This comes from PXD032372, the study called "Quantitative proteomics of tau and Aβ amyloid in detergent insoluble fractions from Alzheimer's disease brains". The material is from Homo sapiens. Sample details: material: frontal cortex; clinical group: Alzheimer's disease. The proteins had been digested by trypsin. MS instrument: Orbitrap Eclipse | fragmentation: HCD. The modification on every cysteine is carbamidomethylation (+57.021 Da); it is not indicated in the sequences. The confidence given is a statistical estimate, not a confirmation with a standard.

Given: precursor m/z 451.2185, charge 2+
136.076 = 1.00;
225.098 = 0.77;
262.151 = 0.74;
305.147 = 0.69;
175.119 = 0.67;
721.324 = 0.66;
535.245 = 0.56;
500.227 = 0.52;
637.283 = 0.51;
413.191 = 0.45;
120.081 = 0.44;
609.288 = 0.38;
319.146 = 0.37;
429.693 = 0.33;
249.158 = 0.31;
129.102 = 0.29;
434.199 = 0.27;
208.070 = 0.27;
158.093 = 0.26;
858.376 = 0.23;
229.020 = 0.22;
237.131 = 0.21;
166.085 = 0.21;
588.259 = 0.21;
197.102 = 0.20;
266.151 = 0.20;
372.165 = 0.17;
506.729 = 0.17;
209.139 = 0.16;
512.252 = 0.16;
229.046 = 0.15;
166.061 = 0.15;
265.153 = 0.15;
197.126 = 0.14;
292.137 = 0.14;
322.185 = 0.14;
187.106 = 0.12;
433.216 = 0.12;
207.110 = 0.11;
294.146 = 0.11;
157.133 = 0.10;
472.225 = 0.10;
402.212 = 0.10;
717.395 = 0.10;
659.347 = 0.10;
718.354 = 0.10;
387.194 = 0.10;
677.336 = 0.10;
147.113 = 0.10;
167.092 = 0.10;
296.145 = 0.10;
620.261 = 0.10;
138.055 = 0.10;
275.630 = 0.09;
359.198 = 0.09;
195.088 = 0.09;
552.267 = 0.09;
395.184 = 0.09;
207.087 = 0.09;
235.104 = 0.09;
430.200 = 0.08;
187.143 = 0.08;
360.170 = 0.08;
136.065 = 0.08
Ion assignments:
120.08: F immonium
166.09: y1
197.10: a2
207.09: b2-H2O
225.10: b2
265.15: y2
319.15: b5(2+)
360.17: b6-NH3(2+)
372.17: b3
402.21: y3
413.19: internal HFQ
500.23: b4
609.29: a5
620.26: b5-NH3
637.28: b5
677.34: y5
Sequences that fit:
1) SHFQHVF, probability 0.95
Modifications: none | Elemental formula: C43H56N12O10 | Monoisotopic mass: 900.4242 Da | Precursor error: -2.0 ppm | Neutral mass: 900.422 Da